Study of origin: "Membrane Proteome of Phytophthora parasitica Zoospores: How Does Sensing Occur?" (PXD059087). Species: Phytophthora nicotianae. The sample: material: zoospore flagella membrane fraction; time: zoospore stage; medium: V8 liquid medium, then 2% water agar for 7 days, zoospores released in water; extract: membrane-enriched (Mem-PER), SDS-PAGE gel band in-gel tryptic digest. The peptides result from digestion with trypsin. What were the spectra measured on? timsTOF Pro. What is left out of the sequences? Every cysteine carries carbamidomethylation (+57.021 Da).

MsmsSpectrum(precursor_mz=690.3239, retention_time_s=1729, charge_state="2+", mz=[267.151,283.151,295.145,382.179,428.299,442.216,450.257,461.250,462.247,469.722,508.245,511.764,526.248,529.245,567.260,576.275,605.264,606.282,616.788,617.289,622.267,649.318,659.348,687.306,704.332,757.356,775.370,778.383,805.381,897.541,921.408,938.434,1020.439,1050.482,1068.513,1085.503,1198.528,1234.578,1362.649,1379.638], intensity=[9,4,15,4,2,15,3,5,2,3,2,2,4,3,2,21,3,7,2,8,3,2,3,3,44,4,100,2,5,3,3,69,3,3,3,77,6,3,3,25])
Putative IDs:
  FFFYAQDTQGR: confident
Molecular formula: C65H86N16O18
Calculated mass: 1378.6306 Da
Precursor mass error: +1.9 ppm
Share of listed intensity explained: 84%
Backbone bonds with an ion: 8 of 10
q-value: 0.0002
Neutral mass: 1378.633 Da
Interpreted peaks: y7 = 775.370 | y9 = 1085.503 | y8 = 938.434 | y6 = 704.332 | precursor = 1379.638 | y5 = 576.275 | b2 = 295.145 | b3 = 442.216 | a2 = 267.151 | y4 = 461.250 | FYA internal = 382.179 | y7-H2O = 757.356 | y8-NH3 = 921.408 | b8 = 1020.439 | y8++ = 469.722 | FFYA internal = 529.245 | y6-NH3 = 687.306 | y10++ = 616.788